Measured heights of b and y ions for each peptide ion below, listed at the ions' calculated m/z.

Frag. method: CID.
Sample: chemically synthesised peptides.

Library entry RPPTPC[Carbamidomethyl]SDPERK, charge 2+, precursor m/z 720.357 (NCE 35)
303.214 2 y2
529.309 69 y4
642.306 3 y11^2
647.304 12 b11^2
911.404 100 b8
1137.499 4 b10
1186.552 1 y10
1283.605 2 y11

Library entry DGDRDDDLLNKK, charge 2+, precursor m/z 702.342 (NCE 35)
275.208 3 y2
389.251 4 y3
444.184 3 b4
502.335 4 y4
559.211 22 b5
615.419 27 y5
616.318 11 y10^2
629.289 3 b11^2
644.828 100 y11^2
674.238 20 b6
730.446 11 y6
789.265 32 b7
845.473 7 y7
902.349 11 b8
960.500 2 y8
1015.433 22 b9
1129.476 17 b10
1257.571 17 b11

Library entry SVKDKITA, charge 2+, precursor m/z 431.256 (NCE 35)
187.108 24 b2
191.103 28 y2
215.618 5 b4^2
279.666 2 b5^2
304.187 5 y3
315.203 2 b3
336.208 5 b6^2
338.205 100 y6^2
386.732 31 b7^2
387.740 13 y7^2
547.309 33 y5
558.325 12 b5
671.409 34 b6
675.404 72 y6

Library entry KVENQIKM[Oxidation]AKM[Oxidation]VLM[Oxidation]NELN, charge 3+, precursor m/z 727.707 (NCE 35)
246.145 4 y2
357.213 6 b3
471.256 1 b4
489.230 3 y4
494.268 1 b8^2
529.787 3 b9^2
593.834 3 b10^2
597.797 4 y10^2
599.315 3 b5
636.266 11 y5
667.352 7 b11^2
671.314 3 y11^2
712.399 8 b6
716.886 23 b12^2
749.350 4 y6
773.428 28 b13^2
840.494 3 b7
846.946 37 b14^2
848.418 4 y7
855.933 3 y14^2
903.967 14 b15^2
912.954 3 y15^2
968.489 92 b16^2
977.476 7 y16^2
995.454 4 y8
1025.031 100 b17^2
1027.010 20 y17^2

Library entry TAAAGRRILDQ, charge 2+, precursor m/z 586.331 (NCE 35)
244.129 1 b3
455.783 4 b9^2
464.770 3 y8^2
500.288 2 y9^2
513.296 100 b10^2
528.289 4 b6

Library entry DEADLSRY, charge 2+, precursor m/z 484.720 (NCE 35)
182.081 30 y1
245.077 73 b2
316.114 25 b3
338.182 11 y2
362.685 3 y6^2
394.183 23 b7^2
425.214 60 y3
427.206 3 y7^2
431.141 28 b4
538.298 35 y4
544.225 33 b5
631.257 7 b6
653.325 51 y5
724.362 100 y6
787.358 44 b7